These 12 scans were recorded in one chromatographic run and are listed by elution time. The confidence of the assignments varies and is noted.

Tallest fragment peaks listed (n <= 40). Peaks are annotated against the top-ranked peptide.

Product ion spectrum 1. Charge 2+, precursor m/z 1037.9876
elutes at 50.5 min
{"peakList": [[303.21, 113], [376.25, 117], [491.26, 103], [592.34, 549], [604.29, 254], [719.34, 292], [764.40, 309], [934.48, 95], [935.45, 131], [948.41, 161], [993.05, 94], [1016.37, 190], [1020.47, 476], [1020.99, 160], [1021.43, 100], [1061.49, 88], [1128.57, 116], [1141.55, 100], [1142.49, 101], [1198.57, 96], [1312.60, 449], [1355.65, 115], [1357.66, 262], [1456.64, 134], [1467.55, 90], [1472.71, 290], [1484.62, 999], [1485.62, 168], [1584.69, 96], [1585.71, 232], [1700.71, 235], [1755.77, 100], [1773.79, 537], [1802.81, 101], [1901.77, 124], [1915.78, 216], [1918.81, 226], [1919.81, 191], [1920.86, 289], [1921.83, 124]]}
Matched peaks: nothing assigned
First choice: unidentified

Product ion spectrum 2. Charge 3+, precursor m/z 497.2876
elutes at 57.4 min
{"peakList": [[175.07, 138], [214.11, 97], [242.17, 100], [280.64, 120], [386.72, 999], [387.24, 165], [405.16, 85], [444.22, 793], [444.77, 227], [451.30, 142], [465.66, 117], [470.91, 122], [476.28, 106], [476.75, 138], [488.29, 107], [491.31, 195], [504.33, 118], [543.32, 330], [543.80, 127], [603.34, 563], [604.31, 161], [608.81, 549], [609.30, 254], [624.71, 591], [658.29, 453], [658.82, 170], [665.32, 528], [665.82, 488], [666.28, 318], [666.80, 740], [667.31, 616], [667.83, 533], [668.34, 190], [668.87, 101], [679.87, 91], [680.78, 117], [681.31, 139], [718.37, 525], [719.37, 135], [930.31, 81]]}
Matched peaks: y1 +R at 175.07, y3 +MV at 405.16, y4 +V at 504.33, y5 +V at 603.34, y6 +D at 718.37, y8 +PD at 930.31, y8²⁺ at 465.66, b2²⁺ +(+304.21)-VR at 280.64, b4²⁺ +PD at 386.72, b5²⁺ +D at 444.22, b7²⁺ +VV at 543.32, b8²⁺ +M at 608.81, b9²⁺ +V at 658.29, precursor-H2O³⁺ at 491.31, y5 13C at 604.31, y6 13C at 719.37
First choice: (+304.21)-VRPDDVVMVR
Assignment confidence: secure
Other candidates: nothing close
Mods: a TMTpro tag on the N-terminus
Chemical formula: C58[13C]7H113N17[15N]2O18S
Mass error: +0.2 ppm
Taxon: Streptomyces formicae

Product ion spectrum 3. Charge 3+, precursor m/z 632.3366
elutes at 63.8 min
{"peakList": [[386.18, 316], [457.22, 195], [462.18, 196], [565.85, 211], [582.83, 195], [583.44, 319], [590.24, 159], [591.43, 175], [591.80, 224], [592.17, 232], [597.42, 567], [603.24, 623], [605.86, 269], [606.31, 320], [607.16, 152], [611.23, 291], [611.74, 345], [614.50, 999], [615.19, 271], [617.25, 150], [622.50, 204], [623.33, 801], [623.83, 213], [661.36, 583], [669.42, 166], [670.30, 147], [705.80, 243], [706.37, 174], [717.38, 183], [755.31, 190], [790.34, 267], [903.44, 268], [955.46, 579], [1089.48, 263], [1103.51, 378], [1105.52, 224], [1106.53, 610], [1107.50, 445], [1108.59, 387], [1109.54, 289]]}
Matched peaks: nothing assigned
First choice: not identified

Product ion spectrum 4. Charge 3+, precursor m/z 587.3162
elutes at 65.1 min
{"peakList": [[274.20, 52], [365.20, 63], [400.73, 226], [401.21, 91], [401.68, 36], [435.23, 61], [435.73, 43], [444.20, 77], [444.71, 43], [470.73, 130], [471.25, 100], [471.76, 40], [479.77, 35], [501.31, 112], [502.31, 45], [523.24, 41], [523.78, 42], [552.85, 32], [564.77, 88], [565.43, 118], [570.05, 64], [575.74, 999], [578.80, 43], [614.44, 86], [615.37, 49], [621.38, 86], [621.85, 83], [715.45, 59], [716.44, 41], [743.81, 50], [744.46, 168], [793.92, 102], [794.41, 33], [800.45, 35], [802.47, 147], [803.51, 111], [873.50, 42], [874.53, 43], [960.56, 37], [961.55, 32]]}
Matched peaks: y2 +VR at 274.20, y4 +NL at 501.31, y5 +L at 614.44, y6 +T at 715.45, y7 +S at 802.47, y8 +A at 873.50, y9 +S at 960.56, b2 +(+304.21)-M(+15.99)Y at 615.37, b4 +NA at 800.45, b4²⁺ at 400.73, b6²⁺ +SA at 479.77, b7²⁺ +S at 523.24, b11²⁺ at 743.81, b6-H2O²⁺ at 470.73, b9-H2O²⁺ at 621.38, y4 13C at 502.31
First choice: (+304.21)-M(+15.99)YNASASTLNLVR
Assignment confidence: secure
Other candidates: nothing close
Mods: a TMTpro tag on the N-terminus and oxidation on M1
Chemical formula: C69[13C]7H127N19[15N]2O24S
Mass error: +0.5 ppm
Taxon: Streptomyces formicae

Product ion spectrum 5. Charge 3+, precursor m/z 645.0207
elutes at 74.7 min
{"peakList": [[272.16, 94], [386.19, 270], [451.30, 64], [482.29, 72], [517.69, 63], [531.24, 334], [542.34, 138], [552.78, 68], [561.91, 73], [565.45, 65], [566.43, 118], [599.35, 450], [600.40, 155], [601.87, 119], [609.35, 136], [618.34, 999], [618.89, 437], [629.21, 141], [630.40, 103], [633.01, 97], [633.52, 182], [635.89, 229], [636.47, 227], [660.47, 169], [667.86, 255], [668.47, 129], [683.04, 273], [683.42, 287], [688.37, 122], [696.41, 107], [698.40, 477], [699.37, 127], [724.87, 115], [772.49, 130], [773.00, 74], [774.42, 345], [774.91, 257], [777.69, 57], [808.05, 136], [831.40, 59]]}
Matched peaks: y2 +PR at 272.16, y3 +N at 386.19, y6 +GGV at 599.35, y7 +V at 698.40, b2 +(+304.21)-LM(+15.99) at 565.45, b8²⁺ at 561.91, b9²⁺ +I at 618.34, b10²⁺ +V at 667.86, b11²⁺ +G at 696.41, b12²⁺ +G at 724.87, b13²⁺ +V at 774.42, b14²⁺ +N at 831.40, b3-H2O at 660.47, b8-H2O²⁺ at 552.78, b9-H2O²⁺ at 609.35, y5 or y11²⁺ at 542.34, y6 13C at 600.40, y7 13C at 699.37
First choice: (+304.21)-LM(+15.99)LGDGTNIVGGVNPR
Assignment confidence: probable
Other candidates: nothing close
Mods: a TMTpro tag on the N-terminus and oxidation on M2
Chemical formula: C76[13C]7H142N22[15N]2O26S
Mass error: -1.1 ppm
Taxon: Streptomyces formicae

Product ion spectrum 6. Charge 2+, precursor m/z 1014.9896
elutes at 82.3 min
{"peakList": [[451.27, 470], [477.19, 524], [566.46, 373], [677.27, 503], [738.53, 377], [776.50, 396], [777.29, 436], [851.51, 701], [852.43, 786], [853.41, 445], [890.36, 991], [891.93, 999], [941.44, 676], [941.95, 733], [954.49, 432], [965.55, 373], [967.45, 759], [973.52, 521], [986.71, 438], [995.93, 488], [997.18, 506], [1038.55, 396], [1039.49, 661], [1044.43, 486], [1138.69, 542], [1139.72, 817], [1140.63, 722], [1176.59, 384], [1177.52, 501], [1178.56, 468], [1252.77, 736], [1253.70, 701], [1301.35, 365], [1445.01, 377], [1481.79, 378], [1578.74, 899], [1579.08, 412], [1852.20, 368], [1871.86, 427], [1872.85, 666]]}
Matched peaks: nothing assigned
First choice: no reliable match

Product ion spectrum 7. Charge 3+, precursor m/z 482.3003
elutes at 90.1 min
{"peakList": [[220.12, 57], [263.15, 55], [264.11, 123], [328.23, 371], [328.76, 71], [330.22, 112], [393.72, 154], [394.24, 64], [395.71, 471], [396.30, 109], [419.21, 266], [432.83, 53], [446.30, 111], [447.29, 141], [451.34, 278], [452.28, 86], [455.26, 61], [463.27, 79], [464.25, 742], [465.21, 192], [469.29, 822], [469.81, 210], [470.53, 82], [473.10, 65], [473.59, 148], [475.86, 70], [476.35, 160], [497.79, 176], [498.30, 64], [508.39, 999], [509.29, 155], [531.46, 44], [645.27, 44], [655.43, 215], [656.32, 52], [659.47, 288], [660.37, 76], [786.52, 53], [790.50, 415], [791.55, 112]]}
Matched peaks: y1 +K(+304.21) at 451.34, y2 +G at 508.39, y3 +F at 655.43, y3²⁺ at 328.23, y4 +M at 786.52, y4²⁺ at 393.72, b2 +(+304.21)-LI at 531.46, b3 +Q at 659.47, b3²⁺ at 330.22, b4 +M at 790.50, b4²⁺ at 395.71, b5²⁺ +F at 469.29, b6²⁺ +G at 497.79, precursor-H2O³⁺ at 476.35, y1 13C at 452.28, y2 13C at 509.29, y3 13C at 656.32, b3 13C at 660.37, b4 13C at 791.55
First choice: (+304.21)-LIQMFGK(+304.21)
Assignment confidence: secure
Other candidates: nothing close
Mods: a TMTpro tag on the N-terminus and a TMTpro tag on K7
Chemical formula: C55[13C]14H115N11[15N]4O15S
Mass error: +1.5 ppm

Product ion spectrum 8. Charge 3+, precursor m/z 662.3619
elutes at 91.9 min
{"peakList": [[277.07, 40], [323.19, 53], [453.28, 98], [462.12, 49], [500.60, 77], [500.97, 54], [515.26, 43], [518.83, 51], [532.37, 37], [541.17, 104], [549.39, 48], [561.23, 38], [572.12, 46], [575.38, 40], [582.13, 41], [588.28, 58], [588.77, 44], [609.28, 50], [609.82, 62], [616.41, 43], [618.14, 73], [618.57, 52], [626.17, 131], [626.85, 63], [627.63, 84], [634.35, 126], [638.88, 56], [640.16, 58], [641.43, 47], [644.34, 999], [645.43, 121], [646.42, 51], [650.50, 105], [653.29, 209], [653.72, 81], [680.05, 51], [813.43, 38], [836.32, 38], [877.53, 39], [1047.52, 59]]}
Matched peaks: y5 at 561.23, y7 +QM(+15.99) at 836.32, b7²⁺ at 518.83, b8²⁺ +L at 575.38, b13²⁺ at 877.53, b3-H2O at 634.35
First choice: (+304.21)-TFVATVLLQM(+15.99)EAEGR
Assignment confidence: uncertain
Other candidates: nothing close

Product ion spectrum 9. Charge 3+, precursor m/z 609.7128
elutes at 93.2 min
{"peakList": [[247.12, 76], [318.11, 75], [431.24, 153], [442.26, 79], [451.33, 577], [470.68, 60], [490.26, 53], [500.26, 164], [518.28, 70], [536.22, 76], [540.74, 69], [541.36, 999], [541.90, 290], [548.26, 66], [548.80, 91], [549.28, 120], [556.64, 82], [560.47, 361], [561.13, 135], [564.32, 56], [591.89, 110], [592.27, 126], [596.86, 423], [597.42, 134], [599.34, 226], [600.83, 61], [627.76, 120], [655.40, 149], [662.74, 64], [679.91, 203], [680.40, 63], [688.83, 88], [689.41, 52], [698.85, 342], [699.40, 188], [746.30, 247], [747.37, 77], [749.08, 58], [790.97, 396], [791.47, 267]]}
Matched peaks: nothing assigned
First choice: none found

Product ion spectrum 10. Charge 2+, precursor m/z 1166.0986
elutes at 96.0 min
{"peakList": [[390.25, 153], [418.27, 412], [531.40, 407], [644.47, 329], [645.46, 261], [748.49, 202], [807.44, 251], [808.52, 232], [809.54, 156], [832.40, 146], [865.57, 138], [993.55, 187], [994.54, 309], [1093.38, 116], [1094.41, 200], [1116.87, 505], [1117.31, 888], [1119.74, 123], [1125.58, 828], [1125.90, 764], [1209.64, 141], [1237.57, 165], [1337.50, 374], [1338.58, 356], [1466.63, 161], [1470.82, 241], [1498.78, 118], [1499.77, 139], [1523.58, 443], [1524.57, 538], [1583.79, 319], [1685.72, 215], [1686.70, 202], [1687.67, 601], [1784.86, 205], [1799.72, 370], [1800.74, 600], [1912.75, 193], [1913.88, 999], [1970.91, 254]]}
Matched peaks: nothing assigned
First choice: no confident match

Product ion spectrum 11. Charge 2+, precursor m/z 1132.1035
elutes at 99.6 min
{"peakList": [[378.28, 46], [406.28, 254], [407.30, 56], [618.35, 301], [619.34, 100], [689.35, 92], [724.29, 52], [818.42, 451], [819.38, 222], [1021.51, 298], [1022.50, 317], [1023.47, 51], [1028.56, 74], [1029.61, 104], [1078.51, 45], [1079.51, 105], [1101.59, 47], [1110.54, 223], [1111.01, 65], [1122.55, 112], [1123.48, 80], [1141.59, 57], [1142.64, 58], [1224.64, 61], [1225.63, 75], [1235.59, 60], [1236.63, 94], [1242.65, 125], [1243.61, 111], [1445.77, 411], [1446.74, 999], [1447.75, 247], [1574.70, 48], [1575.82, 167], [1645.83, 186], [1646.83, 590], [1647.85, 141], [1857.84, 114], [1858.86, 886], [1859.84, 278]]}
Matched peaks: y6 at 724.29, y9 +PAE at 1021.51, y10 +T at 1122.55, y11 +L at 1235.59, y13 +PL at 1445.77, y14 +E at 1574.70, y15 +A at 1645.83, y17 +PD at 1857.84, b1 +(+304.21)-T at 406.28, b3 +PD at 618.35, b4 +A at 689.35, b5 +E at 818.42, b7 +PL at 1028.56, b8 +L at 1141.59, b9 +T at 1242.65, b9-H2O at 1224.64, b9-NH3 at 1225.63, a1 at 378.28, b1 13C at 407.30, b3 13C at 619.34, b5 13C at 819.38, y10 13C at 1123.48, b9 13C at 1243.61
First choice: (+304.21)-TPDAEPLLTPAEVATMFR
Assignment confidence: probable
Other candidates: nothing close
Mods: a TMTpro tag on the N-terminus
Chemical formula: C95[13C]7H164N22[15N]2O31S
Mass error: +1.5 ppm
Taxon: Streptomyces formicae

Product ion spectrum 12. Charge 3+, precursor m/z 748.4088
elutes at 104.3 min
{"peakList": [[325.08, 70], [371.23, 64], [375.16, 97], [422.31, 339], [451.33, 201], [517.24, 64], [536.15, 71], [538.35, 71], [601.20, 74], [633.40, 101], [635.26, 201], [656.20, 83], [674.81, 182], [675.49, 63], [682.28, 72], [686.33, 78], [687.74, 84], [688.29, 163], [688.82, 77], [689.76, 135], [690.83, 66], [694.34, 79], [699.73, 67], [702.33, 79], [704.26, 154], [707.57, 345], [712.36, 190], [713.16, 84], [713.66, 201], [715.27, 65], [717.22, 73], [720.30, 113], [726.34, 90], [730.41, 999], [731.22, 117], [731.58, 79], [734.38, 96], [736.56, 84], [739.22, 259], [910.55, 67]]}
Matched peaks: nothing assigned
First choice: no reliable match

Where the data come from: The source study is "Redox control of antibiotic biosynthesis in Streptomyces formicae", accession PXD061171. Taxonomy: Streptomyces formicae. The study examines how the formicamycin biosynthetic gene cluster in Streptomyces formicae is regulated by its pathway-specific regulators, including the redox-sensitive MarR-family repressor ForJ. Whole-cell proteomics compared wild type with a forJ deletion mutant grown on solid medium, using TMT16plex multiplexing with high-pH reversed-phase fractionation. Sample conditions: material: whole-cell biomass; medium: SFM agar; time: 5 days growth. Proteolytic enzyme: trypsin. Fragmentation was carried out by CID, with Orbitrap Eclipse as the instrument. MS2 resolution: low (0.5 m/z tolerance).